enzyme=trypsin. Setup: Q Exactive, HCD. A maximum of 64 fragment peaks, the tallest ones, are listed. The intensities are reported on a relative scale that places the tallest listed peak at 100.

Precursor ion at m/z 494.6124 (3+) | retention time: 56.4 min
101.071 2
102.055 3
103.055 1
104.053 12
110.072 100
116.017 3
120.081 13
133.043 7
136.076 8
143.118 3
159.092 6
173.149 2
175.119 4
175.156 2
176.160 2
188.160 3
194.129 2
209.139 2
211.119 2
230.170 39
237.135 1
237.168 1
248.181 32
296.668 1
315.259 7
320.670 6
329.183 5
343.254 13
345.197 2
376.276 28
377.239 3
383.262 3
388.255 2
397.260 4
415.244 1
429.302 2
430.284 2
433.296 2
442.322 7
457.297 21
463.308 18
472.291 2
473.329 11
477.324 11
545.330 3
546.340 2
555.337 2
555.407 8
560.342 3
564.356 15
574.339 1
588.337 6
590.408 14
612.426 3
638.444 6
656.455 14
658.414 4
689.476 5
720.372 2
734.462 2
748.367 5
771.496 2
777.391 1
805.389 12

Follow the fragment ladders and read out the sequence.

Precursor m/z 494.6124, charge 3+, neutral mass 1480.815 Da.

Take water plus a proton (19.018) as the start and read the y series from the C-terminus:
y1 376.276: +357.258 = K(+229.16)
y2 463.308: +87.032 = S
y3 564.356: +101.048 = T
y5 734.462: +170.106 = tentatively A + V, or G + L/I, order unknown
From: last y ion; to: whole peptide (MH+); difference: 747.36 = a stretch that the mass alone does not identify

From a start of one proton (1.007), the b ions read from the N-terminal end:
b1 343.254: +342.247 = L/I with the terminal +229.16
b2 457.297: +114.043 = N
b3 588.337: +131.040 = M
b4 748.367: +160.030 = C(+57.02)
b5 805.389: +57.022 = G

Between the cleavages of b 805.389 and y 564.356, by the precursor mass: 113.08 = L/I

It matches [+229.1629]-INMC[+57.0215]GLTSK[+229.1629], which is 1480.815 Da by calculation. The steps do not tell L from I, so the letters chosen there are not shown by the ladders.

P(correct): 0.99
Matched peaks:
376.276 y1
463.308 y2
564.356 y3
734.462 y5
343.254 b1
457.297 b2
588.337 b3
748.367 b4
805.389 b5
546.340 y3-H2O
315.259 a1
429.302 a2
560.342 a3
720.372 a4
777.391 a5
104.053 M immonium
133.043 C(cam) immonium
230.170 whole tag